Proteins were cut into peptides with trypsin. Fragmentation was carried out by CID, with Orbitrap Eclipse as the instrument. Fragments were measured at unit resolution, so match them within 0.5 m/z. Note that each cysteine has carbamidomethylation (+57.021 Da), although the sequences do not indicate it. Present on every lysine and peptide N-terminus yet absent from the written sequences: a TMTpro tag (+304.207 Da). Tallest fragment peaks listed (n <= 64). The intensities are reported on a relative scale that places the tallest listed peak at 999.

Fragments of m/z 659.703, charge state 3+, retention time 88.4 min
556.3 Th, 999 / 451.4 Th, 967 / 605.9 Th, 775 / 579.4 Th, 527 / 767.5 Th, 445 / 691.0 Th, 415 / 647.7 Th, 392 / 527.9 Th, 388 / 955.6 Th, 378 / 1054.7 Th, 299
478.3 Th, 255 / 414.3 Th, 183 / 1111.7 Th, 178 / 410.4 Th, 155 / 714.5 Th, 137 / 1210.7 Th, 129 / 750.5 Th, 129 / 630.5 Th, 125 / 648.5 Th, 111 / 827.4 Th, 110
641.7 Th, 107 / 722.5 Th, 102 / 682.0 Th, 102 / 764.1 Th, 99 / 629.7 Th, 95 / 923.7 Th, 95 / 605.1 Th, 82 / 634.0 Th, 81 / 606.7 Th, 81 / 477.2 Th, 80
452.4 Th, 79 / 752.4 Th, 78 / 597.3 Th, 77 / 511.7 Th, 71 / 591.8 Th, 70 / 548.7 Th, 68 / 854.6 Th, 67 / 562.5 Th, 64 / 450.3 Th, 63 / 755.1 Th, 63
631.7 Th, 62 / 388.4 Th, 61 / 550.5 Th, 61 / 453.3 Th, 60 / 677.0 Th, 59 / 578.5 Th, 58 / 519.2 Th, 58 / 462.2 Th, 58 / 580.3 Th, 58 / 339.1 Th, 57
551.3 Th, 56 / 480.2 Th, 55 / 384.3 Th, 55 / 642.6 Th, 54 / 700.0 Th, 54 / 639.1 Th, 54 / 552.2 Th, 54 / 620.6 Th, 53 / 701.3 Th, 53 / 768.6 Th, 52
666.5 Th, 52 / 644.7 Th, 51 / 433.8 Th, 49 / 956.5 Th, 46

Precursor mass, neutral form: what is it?
The m/z less the proton mass (1.00728), all multiplied by 3, is 1976.087 Da.

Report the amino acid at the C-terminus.
The residue is lysine (K).

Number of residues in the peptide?
12 amino acid residues.

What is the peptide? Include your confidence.
MDYLQVGVTSQK
Probability: 99%

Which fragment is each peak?
384.3  y4²⁺
414.3  b4²⁺
433.8  y5²⁺
451.4  y1
452.4  y1 M+1
478.3  b5²⁺
527.9  b6²⁺
556.3  b7²⁺
562.5  y2-NH3
579.4  y2
580.3  y2 M+1
605.9  b8²⁺
647.7  b9-H2O²⁺
666.5  y3
691.0  b10-H2O²⁺
700.0  b10²⁺
750.5  y4-NH3
755.1  b11-H2O²⁺
764.1  b11²⁺
767.5  y4
768.6  y4 M+1
827.4  b4
923.7  y6
955.6  b5
956.5  b5 M+1
1054.7  b6
1111.7  b7
1210.7  b8

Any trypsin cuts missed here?
Zero.

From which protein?
BBSome complex member BBS7 (BBS7, Q8IWZ6), residues 8 to 19.

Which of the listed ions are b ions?
b4, b5, b6, b7, b8, b10 and b11.